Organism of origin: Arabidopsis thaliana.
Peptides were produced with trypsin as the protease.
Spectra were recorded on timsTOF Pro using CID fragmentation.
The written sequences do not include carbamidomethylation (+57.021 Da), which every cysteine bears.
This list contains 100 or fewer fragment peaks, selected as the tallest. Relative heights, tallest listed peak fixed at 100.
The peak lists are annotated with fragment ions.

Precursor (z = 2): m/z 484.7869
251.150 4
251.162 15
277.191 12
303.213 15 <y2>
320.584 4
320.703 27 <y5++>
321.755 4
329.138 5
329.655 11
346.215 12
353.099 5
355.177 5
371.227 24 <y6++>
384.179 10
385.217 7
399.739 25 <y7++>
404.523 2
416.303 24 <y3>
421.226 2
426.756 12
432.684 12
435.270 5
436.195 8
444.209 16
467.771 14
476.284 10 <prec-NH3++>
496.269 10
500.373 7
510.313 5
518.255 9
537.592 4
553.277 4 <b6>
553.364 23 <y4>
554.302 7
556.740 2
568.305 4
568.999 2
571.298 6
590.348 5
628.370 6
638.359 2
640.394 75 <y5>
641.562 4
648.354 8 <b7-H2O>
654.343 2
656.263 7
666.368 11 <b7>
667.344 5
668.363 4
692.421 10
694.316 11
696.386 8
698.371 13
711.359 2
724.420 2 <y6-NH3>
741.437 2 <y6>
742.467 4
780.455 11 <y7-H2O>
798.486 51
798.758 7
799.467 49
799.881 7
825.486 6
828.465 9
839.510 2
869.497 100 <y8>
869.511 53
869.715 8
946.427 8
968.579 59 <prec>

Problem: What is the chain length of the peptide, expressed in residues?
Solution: The peptide is 9 residues long.

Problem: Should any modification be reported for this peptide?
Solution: No, nothing to report.

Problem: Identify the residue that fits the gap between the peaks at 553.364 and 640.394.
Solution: Gap 87.030: serine (S), residue mass 87.032.

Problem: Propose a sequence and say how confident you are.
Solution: VAGTSHLKR - 99%

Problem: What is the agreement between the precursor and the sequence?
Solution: Error +3.0 ppm vs. calculated m/z 484.7854.

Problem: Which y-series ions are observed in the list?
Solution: y2, y3, y4, y5, y6, y7 and y8.

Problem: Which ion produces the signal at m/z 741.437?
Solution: The signal at m/z 741.437 is annotated y6: the last 6 residues (TSHLKR), charge 1+.